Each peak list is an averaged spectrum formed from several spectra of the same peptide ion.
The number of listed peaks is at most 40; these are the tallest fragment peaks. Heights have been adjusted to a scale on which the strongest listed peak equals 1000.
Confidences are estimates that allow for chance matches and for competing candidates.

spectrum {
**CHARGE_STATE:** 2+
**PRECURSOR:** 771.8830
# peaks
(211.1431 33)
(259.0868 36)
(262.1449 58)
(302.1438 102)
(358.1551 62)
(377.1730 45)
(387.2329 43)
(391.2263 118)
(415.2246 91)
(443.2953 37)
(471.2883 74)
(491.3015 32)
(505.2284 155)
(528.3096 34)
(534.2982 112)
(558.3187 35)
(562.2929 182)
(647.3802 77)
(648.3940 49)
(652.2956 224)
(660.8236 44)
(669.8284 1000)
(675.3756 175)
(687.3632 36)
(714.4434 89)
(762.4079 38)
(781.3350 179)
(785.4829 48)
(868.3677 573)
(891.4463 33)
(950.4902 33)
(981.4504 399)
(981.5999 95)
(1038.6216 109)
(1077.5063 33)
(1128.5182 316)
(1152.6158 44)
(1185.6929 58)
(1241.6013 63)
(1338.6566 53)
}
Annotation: y2+ = 262.1449; y3+ = 377.1730; y5+ = 505.2284; y6+ = 652.2956; y7+ = 781.3350; y8+ = 868.3677; y9+ = 981.4504; y10+ = 1128.5182; y11+ = 1241.6013; y12+ = 1338.6566; y12++ = 669.8284; b3+ = 302.1438; b4+ = 415.2246; b5+ = 562.2929; b6+ = 675.3756; b7+ = 762.4079; b8+ = 891.4463; y12-H2O++ = 660.8236; a4+ = 387.2329; a5+ = 534.2982; a6+ = 647.3802; int. PL = 211.1431; int. PLFL = 471.2883; int. PLFLS = 558.3187; int. PLFLSE = 687.3632; a6+ 13C = 648.3940
Rank 1: GFPLFLSEFGADSR
How sure: near certain, 99%
Chemical formula: C72H103N17O21
Bonds covered: 10 of 13
Order taken from the database: G1-F2, G10-A11, S13-R14

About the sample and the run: The material is from Zea mays. Peptide fragmentation: CID.